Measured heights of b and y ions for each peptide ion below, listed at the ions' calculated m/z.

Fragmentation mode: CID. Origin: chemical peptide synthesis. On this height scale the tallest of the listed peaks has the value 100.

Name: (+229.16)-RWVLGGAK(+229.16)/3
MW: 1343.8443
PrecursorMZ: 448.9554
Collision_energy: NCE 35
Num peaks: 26
188.642 2 y1 2+
193.639 7 b1 2+
224.160 4 y2 2+
252.671 1 y3 2+
281.182 1 y4 2+
286.679 13 b2 2+
336.213 17 b3 2+
337.724 2 y5 2+
376.276 52 y1
386.271 14 b1
387.258 3 y6 2+
392.755 23 b4 2+
421.266 14 b5 2+
480.297 1 y7 2+
485.295 9 b7 2+
504.334 33 y3
561.356 100 y4
572.351 4 b2
671.419 8 b3
674.440 20 y5
773.508 4 y6
784.503 4 b4
841.525 2 b5
898.546 2 b6
959.588 2 y7
969.583 2 b7

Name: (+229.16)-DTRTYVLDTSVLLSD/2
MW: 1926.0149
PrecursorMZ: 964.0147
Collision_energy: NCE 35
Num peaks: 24
345.197 9 b1
539.808 3 b7 2+
597.322 36 b8 2+
602.346 1 b3
647.846 3 b9 2+
691.362 22 b10 2+
734.393 4 y7
740.896 32 b11 2+
741.396 15 y13 2+
791.920 3 y14 2+
797.438 100 b12 2+
849.420 12 y8
853.980 49 b13 2+
866.457 4 b5
897.496 41 b14 2+
1061.573 1 y10
1078.609 5 b7
1193.636 15 b8
1294.684 2 b9
1381.716 2 b10
1480.785 5 b11
1481.785 3 y13
1582.832 9 y14
1593.869 3 b12

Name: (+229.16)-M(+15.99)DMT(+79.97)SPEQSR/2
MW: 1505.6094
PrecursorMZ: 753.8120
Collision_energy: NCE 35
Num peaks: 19
262.151 2 y2
308.656 1 y5 2+
352.172 3 y6 2+
377.206 5 b1
390.210 11 y3
492.233 18 b2
508.199 3 y8 2+
519.252 4 y4
616.305 43 y5
623.273 9 b3
703.337 100 y6
804.287 4 b4
884.351 2 y7
891.319 3 b5
988.372 2 b6
1015.391 13 y8
1117.414 4 b7
1130.418 5 y9
1332.505 2 b9

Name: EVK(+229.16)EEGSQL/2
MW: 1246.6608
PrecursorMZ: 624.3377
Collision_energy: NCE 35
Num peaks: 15
260.160 9 y2
347.193 14 y3
451.245 9 b6 2+
494.761 14 b7 2+
510.282 32 y7 2+
533.257 9 y5
558.790 100 b8 2+
559.816 59 y8 2+
586.376 32 b3
662.299 9 y6
715.419 18 b4
844.461 23 b5
901.483 9 b6
988.515 18 b7
1019.557 9 y7

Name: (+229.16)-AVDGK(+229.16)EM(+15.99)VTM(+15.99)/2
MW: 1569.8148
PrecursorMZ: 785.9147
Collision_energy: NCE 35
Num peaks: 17
267.101 1 y2
301.207 7 b1
400.276 8 b2
465.295 2 b5 2+
515.303 100 b3
529.816 15 b6 2+
572.324 2 b4
603.334 11 b7 2+
635.815 1 y9 2+
652.868 30 b8 2+
703.392 32 b9 2+
929.582 5 b5
1056.527 50 y7
1058.625 9 b6
1171.554 5 y8
1270.622 2 y9
1304.728 2 b8

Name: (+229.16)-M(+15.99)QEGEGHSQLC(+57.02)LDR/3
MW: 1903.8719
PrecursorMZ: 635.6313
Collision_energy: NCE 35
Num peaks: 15
505.264 27 b2
507.729 36 b7 2+
514.751 27 y8 2+
543.261 73 y9 2+
551.245 27 b8 2+
563.261 36 y4
607.783 9 y10 2+
671.817 18 b10 2+
676.345 45 y5
751.832 18 b11 2+
804.403 36 y6
820.371 45 b5
865.887 64 b13 2+
877.392 36 b6
891.435 100 y7